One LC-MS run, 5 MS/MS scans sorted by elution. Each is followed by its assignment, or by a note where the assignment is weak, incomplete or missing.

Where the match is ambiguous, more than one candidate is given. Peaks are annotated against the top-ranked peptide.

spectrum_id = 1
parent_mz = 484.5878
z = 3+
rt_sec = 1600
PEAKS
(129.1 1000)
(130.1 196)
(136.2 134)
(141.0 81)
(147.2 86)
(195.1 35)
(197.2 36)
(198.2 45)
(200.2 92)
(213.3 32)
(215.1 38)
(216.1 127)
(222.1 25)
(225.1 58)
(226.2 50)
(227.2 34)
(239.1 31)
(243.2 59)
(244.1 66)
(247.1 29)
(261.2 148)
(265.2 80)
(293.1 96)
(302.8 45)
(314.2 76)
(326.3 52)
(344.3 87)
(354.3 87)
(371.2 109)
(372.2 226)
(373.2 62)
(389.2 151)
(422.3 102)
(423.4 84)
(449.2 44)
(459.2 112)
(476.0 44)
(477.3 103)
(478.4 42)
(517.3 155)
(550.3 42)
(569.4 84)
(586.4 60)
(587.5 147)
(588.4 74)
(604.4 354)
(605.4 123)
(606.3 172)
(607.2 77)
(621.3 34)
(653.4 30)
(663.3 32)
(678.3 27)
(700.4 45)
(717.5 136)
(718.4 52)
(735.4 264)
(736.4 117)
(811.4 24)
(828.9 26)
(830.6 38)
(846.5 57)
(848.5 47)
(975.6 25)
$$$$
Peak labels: no ion series assigned
Sequence: unknown

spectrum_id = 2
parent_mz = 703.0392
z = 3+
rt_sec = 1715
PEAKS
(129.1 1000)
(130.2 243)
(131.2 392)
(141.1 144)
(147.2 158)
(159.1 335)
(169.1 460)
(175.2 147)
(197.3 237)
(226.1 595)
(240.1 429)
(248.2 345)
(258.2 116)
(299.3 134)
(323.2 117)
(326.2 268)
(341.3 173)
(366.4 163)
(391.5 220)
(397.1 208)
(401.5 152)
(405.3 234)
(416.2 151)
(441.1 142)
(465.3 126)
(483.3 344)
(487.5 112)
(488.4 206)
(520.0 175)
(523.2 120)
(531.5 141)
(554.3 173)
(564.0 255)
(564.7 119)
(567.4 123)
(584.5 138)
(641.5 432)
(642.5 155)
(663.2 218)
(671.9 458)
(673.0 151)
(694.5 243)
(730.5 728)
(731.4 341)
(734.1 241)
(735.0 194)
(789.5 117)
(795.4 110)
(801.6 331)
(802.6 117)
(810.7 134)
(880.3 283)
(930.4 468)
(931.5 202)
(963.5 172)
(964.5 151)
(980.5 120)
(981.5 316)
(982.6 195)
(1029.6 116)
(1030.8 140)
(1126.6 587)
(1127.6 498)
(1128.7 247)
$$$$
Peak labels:
y1+	147.2
y2+	248.2
y6+	731.4
y6++	366.4
y14++	734.1
b2+	159.1
b4+	416.2
b6+	641.5
b8++	405.3
b16++	801.6
b18++	930.4
y1-H2O+	129.1
b2-H2O+	141.1
a2+	131.2
b6+ 13C	642.5
Sequence: SAEKPQPAAAPAEKPKEETK (prob. 90%)
Calculated mass: 2106.0957 Da; Intensity explained: 30%

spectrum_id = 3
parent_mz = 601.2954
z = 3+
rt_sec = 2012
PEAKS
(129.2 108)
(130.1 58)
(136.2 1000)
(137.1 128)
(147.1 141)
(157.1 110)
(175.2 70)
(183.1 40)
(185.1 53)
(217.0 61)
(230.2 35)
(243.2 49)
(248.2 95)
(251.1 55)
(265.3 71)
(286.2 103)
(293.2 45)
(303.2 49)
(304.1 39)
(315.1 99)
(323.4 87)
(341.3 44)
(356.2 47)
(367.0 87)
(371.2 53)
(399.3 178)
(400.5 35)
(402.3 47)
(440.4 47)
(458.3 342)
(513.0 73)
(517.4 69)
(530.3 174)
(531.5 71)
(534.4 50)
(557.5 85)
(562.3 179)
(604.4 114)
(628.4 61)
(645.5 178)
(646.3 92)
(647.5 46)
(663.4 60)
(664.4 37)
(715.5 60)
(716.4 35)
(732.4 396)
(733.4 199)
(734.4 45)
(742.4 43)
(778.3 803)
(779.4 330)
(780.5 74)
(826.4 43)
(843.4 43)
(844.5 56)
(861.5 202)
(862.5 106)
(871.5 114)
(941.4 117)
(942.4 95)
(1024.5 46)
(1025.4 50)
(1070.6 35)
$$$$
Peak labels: no ion series assigned
Sequence: no confident match

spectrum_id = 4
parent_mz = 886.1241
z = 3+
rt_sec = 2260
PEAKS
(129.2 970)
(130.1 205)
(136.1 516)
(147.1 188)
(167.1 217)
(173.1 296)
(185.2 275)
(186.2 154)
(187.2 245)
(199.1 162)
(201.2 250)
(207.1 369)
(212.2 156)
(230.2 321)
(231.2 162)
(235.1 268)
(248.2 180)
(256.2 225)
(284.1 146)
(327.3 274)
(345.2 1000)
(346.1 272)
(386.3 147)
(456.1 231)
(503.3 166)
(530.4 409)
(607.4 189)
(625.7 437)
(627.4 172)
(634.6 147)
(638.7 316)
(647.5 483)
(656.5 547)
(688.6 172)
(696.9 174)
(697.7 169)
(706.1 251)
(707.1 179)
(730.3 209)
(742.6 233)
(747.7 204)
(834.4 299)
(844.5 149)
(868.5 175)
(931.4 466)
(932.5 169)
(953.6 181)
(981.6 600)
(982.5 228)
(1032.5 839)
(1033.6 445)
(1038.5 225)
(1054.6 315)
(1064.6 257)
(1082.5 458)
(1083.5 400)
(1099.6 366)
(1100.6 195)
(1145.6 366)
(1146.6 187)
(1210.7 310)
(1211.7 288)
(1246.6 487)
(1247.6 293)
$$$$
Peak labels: no ion series assigned
Sequence: no peptide assigned

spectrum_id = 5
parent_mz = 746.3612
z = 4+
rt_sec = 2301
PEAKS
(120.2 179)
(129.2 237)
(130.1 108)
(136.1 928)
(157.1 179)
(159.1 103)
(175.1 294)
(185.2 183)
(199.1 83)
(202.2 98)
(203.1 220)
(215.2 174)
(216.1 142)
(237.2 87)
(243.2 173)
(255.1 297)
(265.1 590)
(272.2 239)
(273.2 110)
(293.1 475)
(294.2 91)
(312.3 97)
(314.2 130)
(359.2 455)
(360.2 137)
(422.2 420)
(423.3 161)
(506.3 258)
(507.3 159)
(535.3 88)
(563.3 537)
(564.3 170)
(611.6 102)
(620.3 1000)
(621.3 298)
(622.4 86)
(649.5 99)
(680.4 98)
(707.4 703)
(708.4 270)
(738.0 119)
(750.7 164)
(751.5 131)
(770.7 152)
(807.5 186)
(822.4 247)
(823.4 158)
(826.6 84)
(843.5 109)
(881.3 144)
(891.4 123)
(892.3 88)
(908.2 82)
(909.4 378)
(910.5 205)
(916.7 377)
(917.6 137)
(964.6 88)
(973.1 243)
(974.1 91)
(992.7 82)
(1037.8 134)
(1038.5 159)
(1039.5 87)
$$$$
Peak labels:
y1+	175.1
y2+	272.2
y3+	359.2
y4+	506.3
y5+	563.3
y6+	620.3
y7+	707.4
y8+	822.4
y9+	909.4
y10+	1038.5
b2+	293.1
b3+	422.2
b14++	881.3
b15++	916.7
b16++	973.1
b17++	1037.8
y1-H2O+	157.1
y2-NH3+	255.1
y9-H2O+	891.4
a2+	265.1
b13++ or b21+++	807.5
immonium F	120.2
immonium Y	136.1
y3+ 13C	360.2
b3+ 13C	423.3
y5+ 13C	564.3
y6+ 13C	621.3
y7+ 13C	708.4
y8+ 13C	823.4
y9-H2O+ 13C	892.3
y9+ 13C	910.5
y10+ 13C	1039.5
Sequence: YEEVSKQNKE(me)NHIFALESDSGGFSPR (prob. 45%); alternatively YEEVSKQNK(me)ENHIFALESDSGGFSPR (prob. 25%); alternatively YEEVSK(me)QNKENHIFALESDSGGFSPR (prob. 10%)
The doubt is over which residue is modified.

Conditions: Origin (species): Flavobacterium sp. 316. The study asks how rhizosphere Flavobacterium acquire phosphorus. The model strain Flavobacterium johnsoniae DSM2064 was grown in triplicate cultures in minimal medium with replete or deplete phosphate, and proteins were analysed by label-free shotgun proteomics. Recorded for this sample: strain: DSM2064 (UW101); treatment: phosphate deplete; dose: 50 µM KH2PO4; medium: Minimal A medium with glucose. The proteins had been digested by trypsin. The measurements were made on Orbitrap Fusion ETD. Fragment m/z values are accurate only to about 0.5.